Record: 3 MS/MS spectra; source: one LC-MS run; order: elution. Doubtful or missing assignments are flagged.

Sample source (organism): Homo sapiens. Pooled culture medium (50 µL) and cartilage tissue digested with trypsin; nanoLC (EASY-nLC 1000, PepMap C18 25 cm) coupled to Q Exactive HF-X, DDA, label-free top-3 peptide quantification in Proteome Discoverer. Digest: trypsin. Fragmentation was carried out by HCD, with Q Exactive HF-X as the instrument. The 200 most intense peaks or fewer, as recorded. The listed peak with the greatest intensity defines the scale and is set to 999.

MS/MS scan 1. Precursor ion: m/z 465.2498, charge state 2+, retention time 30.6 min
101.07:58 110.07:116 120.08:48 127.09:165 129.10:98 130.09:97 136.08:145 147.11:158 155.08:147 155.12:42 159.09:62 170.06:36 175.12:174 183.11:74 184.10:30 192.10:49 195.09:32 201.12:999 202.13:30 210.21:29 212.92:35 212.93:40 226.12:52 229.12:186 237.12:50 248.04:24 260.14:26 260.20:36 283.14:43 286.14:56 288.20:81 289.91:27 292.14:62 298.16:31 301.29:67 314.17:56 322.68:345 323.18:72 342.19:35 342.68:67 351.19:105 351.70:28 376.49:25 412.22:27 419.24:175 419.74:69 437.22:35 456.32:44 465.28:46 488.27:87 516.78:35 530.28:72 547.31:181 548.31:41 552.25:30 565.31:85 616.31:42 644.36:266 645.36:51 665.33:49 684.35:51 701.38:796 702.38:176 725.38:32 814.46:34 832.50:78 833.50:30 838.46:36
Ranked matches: {"DLGPQMLR": "secure, 99%"}
Formula: C39H68N12O12S | Species: Homo sapiens | Specificity: one end was not made by the enzyme
Marked peaks:
  201.12 a2
  701.38 y6
  322.68 y5^2+
  644.36 y5
  229.12 b2
  547.31 y4
  702.38 y6 isotope
  419.24 y3
  175.12 y1
  127.09 int GP-28
  155.08 int GP
  351.19 y6^2+
  288.20 y2
  323.18 y5^2+ isotope
  530.28 y4-17
  342.68 y6-17^2+
  101.07 Imm-Q
  286.14 b3
  314.17 y5-17^2+
  226.12 int PQ
  645.36 y5 isotope
  684.35 y6-17
  283.14 int GPQ
  548.31 y4 isotope
  814.46 y7
  202.13 a2 isotope
  351.70 y6^2+ isotope

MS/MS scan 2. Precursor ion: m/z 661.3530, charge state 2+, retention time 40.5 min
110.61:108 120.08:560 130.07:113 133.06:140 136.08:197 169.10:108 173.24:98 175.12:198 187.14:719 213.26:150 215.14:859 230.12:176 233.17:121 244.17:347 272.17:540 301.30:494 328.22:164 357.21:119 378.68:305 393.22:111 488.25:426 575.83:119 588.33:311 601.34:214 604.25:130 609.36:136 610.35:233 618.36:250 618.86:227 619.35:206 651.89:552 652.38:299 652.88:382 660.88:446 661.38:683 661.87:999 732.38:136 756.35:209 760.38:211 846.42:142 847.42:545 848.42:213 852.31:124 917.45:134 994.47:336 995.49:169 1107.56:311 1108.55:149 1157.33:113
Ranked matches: {"TLLFSGN(+0.98)QVWR": "probable, 95%"}
Formula: C61H92N16O17 | Species: Homo sapiens
Marked peaks:
  215.14 b2
  187.14 a2
  120.08 Imm-F
  847.42 y7
  994.47 y8
  588.33 y4
  1107.56 y9
  601.34 b6-18
  848.42 y7 isotope
  760.38 y6
  175.12 y1
  328.22 b3
  1108.55 y9 isotope

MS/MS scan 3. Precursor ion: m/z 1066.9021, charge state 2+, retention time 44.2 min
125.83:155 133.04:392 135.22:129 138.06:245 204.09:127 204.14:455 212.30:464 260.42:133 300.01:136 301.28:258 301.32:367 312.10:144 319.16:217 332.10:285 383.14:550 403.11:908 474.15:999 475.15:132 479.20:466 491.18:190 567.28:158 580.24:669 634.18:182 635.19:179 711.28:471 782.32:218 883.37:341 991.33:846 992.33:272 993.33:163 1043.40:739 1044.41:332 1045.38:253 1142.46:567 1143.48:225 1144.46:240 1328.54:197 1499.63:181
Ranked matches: {"C(+39.99)VC(+57.02)AC(+57.02)GNWVC(+57.02)TAMTC(+57.02)DGK": "favoured, 75%"}
Marked peaks:
  474.15 b4
  403.11 b3
  991.33 b8
  1043.40 y9
  580.24 y5
  1142.46 y10
  711.28 y6
  479.20 y4
  204.14 y2
  133.04 Imm-C(cam)
  883.37 y8
  1044.41 y9 isotope
  332.10 int C(+57.02)GN
  992.33 b8 isotope
  1143.48 y10 isotope
  782.32 y7
  319.16 y3
  1328.54 y11
  491.18 int VC(+57.02)AC(+57.02)
  634.18 b5
  1499.63 y13
  993.33 b8 2nd isotope
  475.15 b4 isotope